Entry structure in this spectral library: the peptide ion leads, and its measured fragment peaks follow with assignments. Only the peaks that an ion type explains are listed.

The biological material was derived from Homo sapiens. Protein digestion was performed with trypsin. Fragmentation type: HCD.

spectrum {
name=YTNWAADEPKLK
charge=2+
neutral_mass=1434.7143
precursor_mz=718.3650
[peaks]
136.076  100 [Y immonium]
871.485  86 [y8]
800.451  77 [y7]
485.344  71 [y4]
129.102  61 [y1-H2O]
237.122  41 [a2]
1057.567  37 [y9]
226.155  36 [int PK]
273.134  35 [int NW-CO]
379.160  29 [b3]
1171.606  27 [y10]
159.092  27 [W immonium]
216.098  26 [int TN]
361.151  25 [b3-H2O]
147.113  21 [y1]
614.387  21 [y5]
301.129  20 [int NW]
265.118  19 [b2]
729.411  18 [y6]
260.198  17 [y2]
247.106  16 [b2-H2O]
537.245  9 [a4]
596.380  8 [y5-H2O]
130.086  7 [y1-NH3]
565.242  6 [b4]
102.055  6 [E immonium]
709.847  6 [precursor-NH3 2+]
402.176  5 [int TNW]
339.240  4 [int PKL]
}
Certainty: 99%

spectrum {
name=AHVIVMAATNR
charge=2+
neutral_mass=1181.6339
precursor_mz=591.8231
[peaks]
209.103  100 [b2]
308.171  66 [b3]
875.474  51 [y8]
974.541  44 [y9]
762.391  34 [y7]
663.322  25 [y6]
532.282  11 [y5]
110.071  10 [H immonium]
181.109  10 [a2]
290.160  9 [b3-H2O]
175.119  9 [y1]
421.253  9 [b4]
237.134  5 [int HV]
461.246  5 [y4]
390.208  4 [y3]
520.321  2 [b5]
272.135  1 [y2-NH3]
213.159  1 [int VI]
515.260  1 [y5-NH3]
350.217  1 [int HVI]
393.260  1 [a4]
158.092  1 [y1-NH3]
}
Certainty: 99%